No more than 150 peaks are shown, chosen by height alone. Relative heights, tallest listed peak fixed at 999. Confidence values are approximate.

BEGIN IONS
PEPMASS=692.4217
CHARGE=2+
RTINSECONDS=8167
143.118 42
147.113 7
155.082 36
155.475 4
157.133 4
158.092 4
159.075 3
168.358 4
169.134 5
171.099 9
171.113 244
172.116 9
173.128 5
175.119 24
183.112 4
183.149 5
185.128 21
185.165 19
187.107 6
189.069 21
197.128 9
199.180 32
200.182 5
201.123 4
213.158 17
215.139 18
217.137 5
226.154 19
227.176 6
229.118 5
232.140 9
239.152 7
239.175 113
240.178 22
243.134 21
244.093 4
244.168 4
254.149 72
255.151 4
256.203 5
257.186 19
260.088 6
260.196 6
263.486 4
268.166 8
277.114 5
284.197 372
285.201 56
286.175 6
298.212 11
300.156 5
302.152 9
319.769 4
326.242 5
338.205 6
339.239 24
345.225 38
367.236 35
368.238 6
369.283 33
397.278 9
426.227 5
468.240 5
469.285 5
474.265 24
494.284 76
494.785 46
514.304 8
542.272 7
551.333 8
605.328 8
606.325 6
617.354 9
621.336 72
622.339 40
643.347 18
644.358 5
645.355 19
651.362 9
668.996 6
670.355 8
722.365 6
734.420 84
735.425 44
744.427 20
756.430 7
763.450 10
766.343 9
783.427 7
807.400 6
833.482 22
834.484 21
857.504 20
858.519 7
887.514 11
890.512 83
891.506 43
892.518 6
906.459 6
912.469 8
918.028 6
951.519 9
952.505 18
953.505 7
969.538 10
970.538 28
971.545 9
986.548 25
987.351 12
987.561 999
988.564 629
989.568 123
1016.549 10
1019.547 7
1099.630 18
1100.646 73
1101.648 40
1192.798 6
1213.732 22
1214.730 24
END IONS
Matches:
  VALLPGVIFELGR	99%
Modifications: none
Molecular formula: C66H110N16O16
Precursor mass error: +0.2 ppm
Explained intensity: 83%
Source protein: FHA domain-containing protein (B9G79_00015, A0A1Z3N3M3)
Protein positions: 75-87
Species: Bdellovibrio bacteriovorus
Observed mass: 1382.829 Da
Annotation:
mz,ion
143.12,a2
155.08,PG internal
157.13,AL-CO internal
158.09,y1-NH3
171.11,b2
172.12,b2 iso1
175.12,y1
185.13,AL internal
185.17,VI-CO internal
199.18,LL-CO internal
200.18,LL-CO internal iso1
213.16,VI internal
215.14,EL-CO internal
227.18,LL internal
232.14,y2
243.13,EL internal
254.15,PGV internal
255.15,PGV internal iso1
256.20,a3
268.17,LPG internal
284.20,b3
285.20,b3 iso1
298.21,ALL internal
300.16,ELG internal
345.23,y3
367.24,LPGV internal
368.24,LPGV internal iso1
369.28,a4
397.28,b4
474.27,y4
494.28,y9^2
494.79,y9^2 iso1
514.30,PGVIF internal
621.34,y5
622.34,y5 iso1
643.35,PGVIFE internal
734.42,y6
735.43,y6 iso1
833.48,y7
834.48,y7 iso1
890.51,y8
970.54,y9-NH3
971.55,y9-NH3 iso1
987.56,y9
988.56,y9 iso1
989.57,y9 iso2
1100.65,y10
1101.65,y10 iso1
1213.73,y11
1214.73,y11 iso1

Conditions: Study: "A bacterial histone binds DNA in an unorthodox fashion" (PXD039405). Conditions of this sample: organism: Bdellovibrio bacteriovorus; material: cells; extract: whole cell extract; method: Q Exactive, HCD, 120 min gradient. Digestion: trypsin. Fragmentation: HCD.